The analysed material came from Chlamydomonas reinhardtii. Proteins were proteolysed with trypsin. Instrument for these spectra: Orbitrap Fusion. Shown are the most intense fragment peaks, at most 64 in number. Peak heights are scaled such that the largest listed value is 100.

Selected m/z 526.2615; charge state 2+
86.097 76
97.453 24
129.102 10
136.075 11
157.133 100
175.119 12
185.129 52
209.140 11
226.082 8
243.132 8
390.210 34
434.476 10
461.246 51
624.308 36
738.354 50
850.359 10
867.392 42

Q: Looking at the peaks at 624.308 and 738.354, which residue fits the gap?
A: The interval measures 114.046 and matches asparagine (N), residue mass 114.043.

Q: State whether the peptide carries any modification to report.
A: No, nothing to report.

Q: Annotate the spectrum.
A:
175.119 → y1 +R
390.210 → y4 +SGA
461.246 → y5 +A
624.308 → y6 +Y
738.354 → y7 +N
867.392 → y8 +E
185.129 → b2 +AL
850.359 → y8-NH3
157.133 → a2
243.132 → internal LE
86.097 → immonium L/I
136.075 → immonium Y

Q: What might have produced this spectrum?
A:
1. ALENYASGAR - 0.99